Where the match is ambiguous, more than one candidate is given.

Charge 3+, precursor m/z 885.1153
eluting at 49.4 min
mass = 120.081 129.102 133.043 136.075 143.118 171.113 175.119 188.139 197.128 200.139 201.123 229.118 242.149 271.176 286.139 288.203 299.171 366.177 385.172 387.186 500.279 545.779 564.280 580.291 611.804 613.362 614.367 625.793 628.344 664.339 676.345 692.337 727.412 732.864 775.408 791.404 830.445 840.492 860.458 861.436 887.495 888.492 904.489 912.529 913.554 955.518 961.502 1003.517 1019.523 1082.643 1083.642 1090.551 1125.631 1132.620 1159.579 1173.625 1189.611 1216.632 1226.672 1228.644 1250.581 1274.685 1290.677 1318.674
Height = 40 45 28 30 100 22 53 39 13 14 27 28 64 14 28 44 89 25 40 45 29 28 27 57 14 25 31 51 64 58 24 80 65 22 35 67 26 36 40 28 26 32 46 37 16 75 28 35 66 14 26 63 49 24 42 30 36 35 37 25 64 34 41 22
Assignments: imm C(cam) = 133.043; a1 = 143.118; b1 = 171.113; y1 = 175.119; int PV = 197.128; int VT = 201.123; int VE = 229.118; a2 = 271.176; int GLD = 286.139; y2 = 288.203; b2 = 299.171; int VEH = 366.177; int TGLD = 387.186; y4-CH4SO = 500.279; b9²⁺ = 545.779; y4 = 564.280; b10²⁺ = 625.793; y5-CH4SO = 628.344; b5 = 664.339; y5 = 692.337; y6-CH4SO = 727.412; b12²⁺ = 732.864; y6 = 791.404; y7-CH4SO = 840.492; b7 = 860.458; y7 = 904.489; y8-CH4SO = 955.518; b8 = 961.502; y8 = 1019.523; b9 = 1090.551; y10-CH4SO = 1125.631; y10 = 1189.611; y11-CH4SO = 1226.672; b10 = 1250.581; y11 = 1290.677
Candidate sequences:
1. (cam)-LQVEHPVTEC(cam)ITGLDLVQEM(ox)IR (prob. 85%)
2. LQVEH(cam)PVTEC(cam)ITGLDLVQEM(ox)IR (prob. 5%)
The fragments leave the site open.
Chemical formula: C113H189N31O38S2 | Explained intensity: 64% | Bonds covered: 16 of 21 | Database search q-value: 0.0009 | Organism: Homo sapiens | Stretches of unproven order: V3-H5, P6-V7, G13-L14, E19-M20

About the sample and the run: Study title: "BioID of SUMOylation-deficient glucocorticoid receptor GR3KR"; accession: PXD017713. This one is from Homo sapiens. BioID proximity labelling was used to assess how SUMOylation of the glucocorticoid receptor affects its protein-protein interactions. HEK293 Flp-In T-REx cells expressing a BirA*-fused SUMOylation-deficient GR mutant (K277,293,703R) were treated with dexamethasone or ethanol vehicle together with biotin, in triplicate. The protease used was trypsin. These are HCD spectra acquired on LTQ Orbitrap Elite.